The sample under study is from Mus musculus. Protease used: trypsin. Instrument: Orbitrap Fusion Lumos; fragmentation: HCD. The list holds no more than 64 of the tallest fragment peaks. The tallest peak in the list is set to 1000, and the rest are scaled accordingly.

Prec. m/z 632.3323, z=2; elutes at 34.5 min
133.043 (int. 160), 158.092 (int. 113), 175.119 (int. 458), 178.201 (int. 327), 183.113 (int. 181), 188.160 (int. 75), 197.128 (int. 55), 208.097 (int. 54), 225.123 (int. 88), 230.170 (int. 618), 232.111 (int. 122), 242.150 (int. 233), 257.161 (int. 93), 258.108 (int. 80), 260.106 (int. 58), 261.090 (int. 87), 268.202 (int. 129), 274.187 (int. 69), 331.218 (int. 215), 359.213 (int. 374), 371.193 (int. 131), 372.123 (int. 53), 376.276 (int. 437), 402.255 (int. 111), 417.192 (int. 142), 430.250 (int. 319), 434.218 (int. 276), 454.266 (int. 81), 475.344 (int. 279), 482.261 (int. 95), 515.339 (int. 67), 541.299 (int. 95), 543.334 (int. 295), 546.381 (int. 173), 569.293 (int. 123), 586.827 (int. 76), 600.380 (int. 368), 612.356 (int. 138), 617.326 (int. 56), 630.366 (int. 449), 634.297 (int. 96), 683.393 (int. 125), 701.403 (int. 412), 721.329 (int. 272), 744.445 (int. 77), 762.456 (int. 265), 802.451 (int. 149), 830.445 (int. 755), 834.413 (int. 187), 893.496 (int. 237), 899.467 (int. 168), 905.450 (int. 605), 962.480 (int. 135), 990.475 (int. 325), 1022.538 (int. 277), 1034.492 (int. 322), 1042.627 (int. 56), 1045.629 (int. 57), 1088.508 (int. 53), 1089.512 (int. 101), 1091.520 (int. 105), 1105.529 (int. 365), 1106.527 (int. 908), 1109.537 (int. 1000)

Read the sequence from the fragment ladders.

The precursor appears at m/z 632.3323 with charge 2+; its neutral mass is 1262.650 Da.

Reading the y ions from the C-terminus, with water plus a proton (19.018) as the start:
y1 175.119: +156.101 = R
y2 274.187: +99.068 = V
y3 434.218: +160.031 = C(+57.02)
y5 634.297: +200.079 = tentatively A + E, order unknown
y6 721.329: +87.032 = S
y7 834.413: +113.084 = L/I
y8 905.450: +71.037 = A
Whole peptide (MH+) minus the last y ion: 358.21 = E with the terminal +229.16

Take a proton (1.007) as the start and read the b series from the N-terminus:
b1 359.213: +358.206 = E with the terminal +229.16
b2 430.250: +71.037 = A
b3 543.334: +113.084 = L/I
b4 630.366: +87.032 = S
b5 701.403: +71.037 = A
b6 830.445: +129.042 = E
b7 990.475: +160.030 = C(+57.02)
Remaining mass between the last b ion and MH+ - H2O: 255.17 = tentatively R + V, order unknown

The peptide matched here is (tmt)-EALSAEC(cam)VR; its mass is calculated as 1262.649 Da. Note that the steps do not separate L from I.

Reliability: confident
Peak identities:
830.445  b6
230.170  whole tag
905.450  y8
175.119  y1
630.366  b4
701.403  b5
359.213  b1
990.475  b7
430.250  b2
543.334  b3
434.218  y3
721.329  y6
331.218  a1
834.413  y7
133.043  immonium C(cam)
802.451  a6
417.192  y3-NH3
612.356  b4-H2O
962.480  a7
683.393  b5-H2O
232.111  int. C(cam)V-CO
158.092  y1-NH3
402.255  a2
634.297  y5
257.161  y2-NH3
274.187  y2
515.339  a3
260.106  int. C(cam)V